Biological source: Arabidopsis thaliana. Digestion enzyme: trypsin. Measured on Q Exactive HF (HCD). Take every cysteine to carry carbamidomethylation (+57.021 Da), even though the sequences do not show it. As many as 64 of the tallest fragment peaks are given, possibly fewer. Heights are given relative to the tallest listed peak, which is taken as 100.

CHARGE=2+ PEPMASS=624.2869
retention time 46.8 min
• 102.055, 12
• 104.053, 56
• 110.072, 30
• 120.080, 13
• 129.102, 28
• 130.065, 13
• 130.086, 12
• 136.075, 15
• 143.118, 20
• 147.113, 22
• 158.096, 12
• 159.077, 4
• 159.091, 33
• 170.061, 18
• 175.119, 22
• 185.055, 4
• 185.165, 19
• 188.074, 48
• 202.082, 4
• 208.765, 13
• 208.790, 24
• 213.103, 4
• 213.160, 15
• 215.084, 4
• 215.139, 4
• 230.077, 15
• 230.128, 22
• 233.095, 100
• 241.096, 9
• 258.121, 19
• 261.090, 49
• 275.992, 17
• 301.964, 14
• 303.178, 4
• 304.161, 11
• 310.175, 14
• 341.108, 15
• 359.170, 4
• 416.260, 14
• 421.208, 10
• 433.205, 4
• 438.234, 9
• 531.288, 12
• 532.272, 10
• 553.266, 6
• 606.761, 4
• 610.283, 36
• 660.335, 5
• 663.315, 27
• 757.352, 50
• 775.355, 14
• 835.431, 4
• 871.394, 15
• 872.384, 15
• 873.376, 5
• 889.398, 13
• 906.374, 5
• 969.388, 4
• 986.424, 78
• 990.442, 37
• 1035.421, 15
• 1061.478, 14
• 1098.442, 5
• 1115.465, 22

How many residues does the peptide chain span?
10 residues long.

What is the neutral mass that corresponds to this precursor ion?
By the relation M = (m/z − 1.00728) × 2, M is 1246.559 Da.

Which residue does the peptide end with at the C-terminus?
R (arginine).

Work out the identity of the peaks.
175.119 y1 | 303.178 y2 | 416.260 y3 | 531.288 y4 | 660.335 y5 | 775.355 y6 | 889.398 y7 | 990.442 y8 | 1061.478 y9 | 258.121 b2 | 359.170 b3 | 757.352 y6-18 | 871.394 y7-18 | 872.384 y7-17 | 230.128 a2 | 102.055 immonium E | 159.091 immonium W

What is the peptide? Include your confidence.
WATNDEDLQR
Match probability: 0.99

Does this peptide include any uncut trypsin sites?
None were missed.

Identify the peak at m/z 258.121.
m/z 258.121 is labelled b2, which refers to the first 2 residues (WA), charge 1+.